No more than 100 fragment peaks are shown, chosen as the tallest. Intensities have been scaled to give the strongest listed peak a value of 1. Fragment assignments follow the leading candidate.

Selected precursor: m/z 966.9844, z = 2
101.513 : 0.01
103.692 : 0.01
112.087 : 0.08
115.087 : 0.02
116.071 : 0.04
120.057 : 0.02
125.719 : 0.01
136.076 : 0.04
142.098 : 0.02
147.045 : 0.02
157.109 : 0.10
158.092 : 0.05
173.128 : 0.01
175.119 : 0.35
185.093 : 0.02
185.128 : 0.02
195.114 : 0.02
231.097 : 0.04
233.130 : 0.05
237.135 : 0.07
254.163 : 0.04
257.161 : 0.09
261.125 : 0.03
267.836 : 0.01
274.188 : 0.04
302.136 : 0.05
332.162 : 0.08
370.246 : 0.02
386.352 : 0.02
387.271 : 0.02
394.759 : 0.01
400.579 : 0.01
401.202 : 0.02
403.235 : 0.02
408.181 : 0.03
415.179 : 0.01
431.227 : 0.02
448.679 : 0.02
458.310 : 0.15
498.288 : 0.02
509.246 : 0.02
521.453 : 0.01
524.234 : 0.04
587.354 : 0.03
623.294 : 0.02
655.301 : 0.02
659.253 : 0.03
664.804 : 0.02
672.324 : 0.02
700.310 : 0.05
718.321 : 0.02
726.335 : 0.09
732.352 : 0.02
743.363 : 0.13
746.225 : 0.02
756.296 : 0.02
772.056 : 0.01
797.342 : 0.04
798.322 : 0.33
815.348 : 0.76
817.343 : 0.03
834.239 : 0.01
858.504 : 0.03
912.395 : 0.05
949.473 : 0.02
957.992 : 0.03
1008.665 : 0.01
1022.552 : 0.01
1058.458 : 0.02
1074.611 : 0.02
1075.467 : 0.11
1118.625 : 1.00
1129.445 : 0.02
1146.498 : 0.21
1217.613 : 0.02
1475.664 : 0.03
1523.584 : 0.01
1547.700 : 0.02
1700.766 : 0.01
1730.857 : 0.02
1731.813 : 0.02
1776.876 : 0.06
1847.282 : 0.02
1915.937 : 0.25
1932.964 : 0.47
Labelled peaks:
* 112.087 = immonium R-NH3
* 136.076 = immonium Y
* 157.109 = y1-H2O
* 158.092 = y1-NH3
* 175.119 = y1
* 185.093 = PS internal
* 185.128 = AI internal
* 231.097 = TE internal
* 233.130 = PY-CO internal
* 237.135 = b2-NH3
* 254.163 = b2
* 257.161 = y2-NH3
* 261.125 = PY internal
* 274.188 = y2
* 302.136 = TEA internal
* 332.162 = PYA internal
* 370.246 = y3-NH3
* 387.271 = y3
* 401.202 = AVTE internal
* 431.227 = PYAV internal
* 458.310 = y4
* 509.246 = b5-NH3
* 587.354 = y5
* 623.294 = b11²⁺
* 664.804 = b12-H2O²⁺
* 672.324 = a6
* 700.310 = b6
* 797.342 = b7-H2O
* 798.322 = b7-NH3
* 815.348 = b7
* 858.504 = y8
* 912.395 = b8
* 957.992 = prec-H2O²⁺
* 1075.467 = b9
* 1118.625 = y10
* 1146.498 = b10
* 1475.664 = b13
* 1776.876 = y16
* 1932.964 = prec
Candidate: RPSANC(pam)DPYAVTEAIVR
Confidence in the match: near certain
Modifications: propionamide on C6 | Theoretical neutral mass: 1931.9523 Da | Precursor error: +1.0 ppm | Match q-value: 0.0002 | Order not fixed by the main ion series: S3-C6

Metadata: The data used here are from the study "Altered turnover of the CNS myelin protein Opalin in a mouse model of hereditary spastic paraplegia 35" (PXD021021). Sample source (organism): Mus musculus. Peptides were produced with trypsin as the protease. These spectra were measured on LTQ Orbitrap Velos. Peaks come from MaxQuant's processed lists, in which most multiply charged fragments are given as 1+.